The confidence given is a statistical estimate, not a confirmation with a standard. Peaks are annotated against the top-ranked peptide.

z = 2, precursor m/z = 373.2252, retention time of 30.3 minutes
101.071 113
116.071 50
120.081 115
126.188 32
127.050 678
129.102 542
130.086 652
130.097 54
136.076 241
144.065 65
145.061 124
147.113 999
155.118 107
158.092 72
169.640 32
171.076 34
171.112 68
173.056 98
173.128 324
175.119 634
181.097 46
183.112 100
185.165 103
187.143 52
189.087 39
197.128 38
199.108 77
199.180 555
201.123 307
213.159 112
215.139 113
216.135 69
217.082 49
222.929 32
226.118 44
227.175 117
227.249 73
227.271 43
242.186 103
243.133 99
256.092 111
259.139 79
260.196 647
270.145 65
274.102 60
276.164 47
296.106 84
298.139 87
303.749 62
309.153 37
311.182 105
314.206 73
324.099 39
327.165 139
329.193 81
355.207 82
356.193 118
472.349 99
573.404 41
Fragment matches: 129.10 y1-H2O; 130.09 y1-NH3; 145.06 a2; 147.11 y1; 173.06 b2; 242.19 y2-H2O; 256.09 b3-H2O; 260.20 y2; 274.10 b3; 314.21 int(TVI); 472.35 y4
Possible identities:
1) GDTVILK - highly likely, 90%
PTMs: none | Formula: C33H60N8O11 | Theoretical neutral mass: 744.4382 Da | Share of listed intensity explained: 38% | Backbone bonds with an ion: 4 of 6 | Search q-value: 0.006 | Neutral mass: 744.436 Da | Residues the ladder does not order: G1-D2, V4-I5

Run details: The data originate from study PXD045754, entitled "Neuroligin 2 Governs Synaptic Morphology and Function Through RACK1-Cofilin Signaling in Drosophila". Sample source (organism): Drosophila melanogaster. Conditions of this sample: extract: affinity pull-down. The enzyme used for digestion was trypsin. For these measurements the instrument was Q Exactive and fragmentation was done by HCD.